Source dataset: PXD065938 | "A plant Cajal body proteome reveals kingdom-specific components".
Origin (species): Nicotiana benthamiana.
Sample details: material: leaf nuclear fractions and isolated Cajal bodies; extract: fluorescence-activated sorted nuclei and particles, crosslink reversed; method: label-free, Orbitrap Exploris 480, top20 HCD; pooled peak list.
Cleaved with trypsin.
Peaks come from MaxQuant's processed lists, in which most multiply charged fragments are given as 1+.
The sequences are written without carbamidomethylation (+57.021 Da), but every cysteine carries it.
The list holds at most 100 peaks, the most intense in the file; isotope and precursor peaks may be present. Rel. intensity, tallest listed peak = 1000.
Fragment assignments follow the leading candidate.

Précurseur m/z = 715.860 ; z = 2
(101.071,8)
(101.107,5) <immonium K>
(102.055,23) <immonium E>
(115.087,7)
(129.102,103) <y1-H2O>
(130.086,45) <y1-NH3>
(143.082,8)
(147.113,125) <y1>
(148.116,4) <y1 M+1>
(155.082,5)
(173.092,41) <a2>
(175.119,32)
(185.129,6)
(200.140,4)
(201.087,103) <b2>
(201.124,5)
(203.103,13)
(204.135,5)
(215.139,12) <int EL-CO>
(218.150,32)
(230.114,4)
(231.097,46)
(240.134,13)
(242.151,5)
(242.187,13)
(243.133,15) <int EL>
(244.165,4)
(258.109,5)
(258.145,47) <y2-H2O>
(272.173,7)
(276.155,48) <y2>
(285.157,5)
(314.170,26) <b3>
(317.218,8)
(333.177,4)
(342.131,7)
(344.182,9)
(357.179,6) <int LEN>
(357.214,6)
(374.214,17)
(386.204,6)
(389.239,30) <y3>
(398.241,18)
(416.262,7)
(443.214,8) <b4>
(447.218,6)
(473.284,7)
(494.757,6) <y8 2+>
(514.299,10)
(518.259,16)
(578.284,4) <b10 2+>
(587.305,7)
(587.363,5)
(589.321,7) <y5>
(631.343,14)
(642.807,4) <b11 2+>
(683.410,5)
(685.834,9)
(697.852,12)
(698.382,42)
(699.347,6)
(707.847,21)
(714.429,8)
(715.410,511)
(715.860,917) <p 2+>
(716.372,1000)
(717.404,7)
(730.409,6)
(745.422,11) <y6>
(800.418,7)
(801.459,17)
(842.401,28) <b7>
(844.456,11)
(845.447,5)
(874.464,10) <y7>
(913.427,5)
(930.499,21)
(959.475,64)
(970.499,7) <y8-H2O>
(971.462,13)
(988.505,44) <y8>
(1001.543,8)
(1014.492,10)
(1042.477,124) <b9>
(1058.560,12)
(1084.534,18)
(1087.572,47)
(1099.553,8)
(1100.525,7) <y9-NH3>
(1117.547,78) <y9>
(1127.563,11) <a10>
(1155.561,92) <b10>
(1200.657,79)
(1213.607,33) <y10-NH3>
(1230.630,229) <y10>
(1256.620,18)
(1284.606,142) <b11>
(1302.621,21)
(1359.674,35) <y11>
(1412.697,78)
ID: AELENERAELEK - very strong
Modified residues: none
Chemical formula: C59H99N17O24
Monoisotopic mass: 1429.7049 Da
Explained intensity: 50%
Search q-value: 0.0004